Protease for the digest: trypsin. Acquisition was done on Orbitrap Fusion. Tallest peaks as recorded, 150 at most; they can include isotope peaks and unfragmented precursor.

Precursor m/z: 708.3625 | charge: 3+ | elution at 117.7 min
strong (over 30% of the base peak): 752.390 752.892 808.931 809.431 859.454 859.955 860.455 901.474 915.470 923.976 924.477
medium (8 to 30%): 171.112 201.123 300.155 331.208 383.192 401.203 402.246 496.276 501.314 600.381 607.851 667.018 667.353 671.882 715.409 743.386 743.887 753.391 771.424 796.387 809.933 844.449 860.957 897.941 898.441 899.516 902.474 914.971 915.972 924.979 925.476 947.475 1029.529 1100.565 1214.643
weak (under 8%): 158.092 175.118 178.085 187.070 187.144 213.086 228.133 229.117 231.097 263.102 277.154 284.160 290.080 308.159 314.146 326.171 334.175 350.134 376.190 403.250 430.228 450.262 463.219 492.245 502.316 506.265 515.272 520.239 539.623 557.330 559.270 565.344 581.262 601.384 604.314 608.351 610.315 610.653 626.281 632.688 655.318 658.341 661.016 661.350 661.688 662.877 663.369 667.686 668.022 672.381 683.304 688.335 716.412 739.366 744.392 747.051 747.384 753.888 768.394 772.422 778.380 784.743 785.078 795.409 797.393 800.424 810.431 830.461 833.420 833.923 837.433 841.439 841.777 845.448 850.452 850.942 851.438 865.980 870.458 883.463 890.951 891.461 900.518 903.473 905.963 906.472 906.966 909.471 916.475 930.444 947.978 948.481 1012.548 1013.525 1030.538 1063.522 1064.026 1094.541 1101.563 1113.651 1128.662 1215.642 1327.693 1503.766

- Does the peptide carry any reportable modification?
  None.

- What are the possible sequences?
  GIYGEYLINAQGEDVVAGVR [very strong, 99%]

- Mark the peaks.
  y1 = 175.118, y3 = 331.208, y4 = 402.246, y5 = 501.314, y6 = 600.381, y7 = 715.409, y8 = 844.449, y9 = 901.474, y10 = 1029.529, y10^2+ = 515.272, y11 = 1100.565, y13 = 1327.693, b2 = 171.112, b3 = 334.175, b5 = 520.239, b6 = 683.304, b7 = 796.387, b8 = 909.471, b10 = 1094.541, y1-NH3 = 158.092, y9-H2O = 883.463, y10-H2O^2+ = 506.265, b7-H2O = 778.380, b8-H2O = 891.461, a5 = 492.245, a7 = 768.394, int VAG = 228.133, int NAQ = 314.146, int YGE = 350.134, int IYGE = 463.219, y4 13C = 403.250, y5 13C = 502.316, y6 13C = 601.384, y7 13C = 716.412, b7 13C = 797.393, y8 13C = 845.448, y9 13C = 902.474, y9 13C2 = 903.473, y10 13C = 1030.538, y11 13C = 1101.563

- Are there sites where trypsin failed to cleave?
  None present.

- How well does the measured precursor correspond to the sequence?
  The theoretical value, m/z 708.3638, yields a relative error of -1.8 ppm.

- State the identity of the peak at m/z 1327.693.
  The ion observed at m/z 1327.693 is y13. It represents the last 13 residues (INAQGEDVVAGVR), charge 1+.